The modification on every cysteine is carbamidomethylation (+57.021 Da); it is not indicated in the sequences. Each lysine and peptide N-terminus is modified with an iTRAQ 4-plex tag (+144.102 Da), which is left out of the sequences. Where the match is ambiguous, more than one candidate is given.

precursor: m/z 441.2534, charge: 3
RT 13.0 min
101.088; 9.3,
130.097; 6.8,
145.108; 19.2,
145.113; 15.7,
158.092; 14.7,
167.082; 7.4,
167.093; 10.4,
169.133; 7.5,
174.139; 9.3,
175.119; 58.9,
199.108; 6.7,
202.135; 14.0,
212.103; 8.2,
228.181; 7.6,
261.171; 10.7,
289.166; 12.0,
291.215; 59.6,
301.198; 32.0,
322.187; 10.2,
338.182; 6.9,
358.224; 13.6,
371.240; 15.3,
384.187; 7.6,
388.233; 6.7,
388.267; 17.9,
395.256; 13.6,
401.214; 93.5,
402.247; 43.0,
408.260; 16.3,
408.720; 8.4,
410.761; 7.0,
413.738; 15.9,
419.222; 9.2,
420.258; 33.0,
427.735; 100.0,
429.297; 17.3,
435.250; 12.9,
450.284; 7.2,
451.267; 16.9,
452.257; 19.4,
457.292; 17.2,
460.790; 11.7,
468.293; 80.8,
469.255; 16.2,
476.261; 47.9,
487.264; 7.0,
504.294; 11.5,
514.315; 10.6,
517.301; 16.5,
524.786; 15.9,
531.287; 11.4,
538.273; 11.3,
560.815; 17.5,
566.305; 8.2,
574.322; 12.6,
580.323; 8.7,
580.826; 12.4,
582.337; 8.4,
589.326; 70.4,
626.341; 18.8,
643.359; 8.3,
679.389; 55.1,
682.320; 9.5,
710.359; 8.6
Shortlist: {"GSPTRPNPPVR": "99%"}
Mods: only the fixed ones | Molecular formula: C54[13C]3H96N19[15N]O16 | Monoisotopic mass: 1320.7384 Da | Share of listed intensity explained: 48% | Bonds covered: 9 of 10 | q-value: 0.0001 | Organism: Homo sapiens | Neutral mass: 1320.738 Da
Identified fragments: {"158.092": "y1-NH3", "174.139": "a1", "175.119": "y1", "199.108": "internal PT", "212.103": "internal PN", "261.171": "a2", "289.166": "b2", "322.187": "b5++", "358.224": "a3", "371.240": "y3", "419.222": "b7-NH3++", "427.735": "b7++", "435.250": "precursor-H2O+++", "450.284": "y4-H2O", "451.267": "y4-NH3", "468.293": "y4", "469.255": "b4-H2O", "476.261": "b8++", "487.264": "b4", "517.301": "y9++", "524.786": "b9++", "560.815": "y10++", "566.305": "internal PTRPN", "574.322": "b10++", "582.337": "y5", "626.341": "b5-NH3", "643.359": "b5", "679.389": "y6"}

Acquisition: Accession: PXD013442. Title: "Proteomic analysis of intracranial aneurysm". The origin of the sample is Homo sapiens. Digestion enzyme: trypsin. Setup: LTQ Orbitrap, HCD.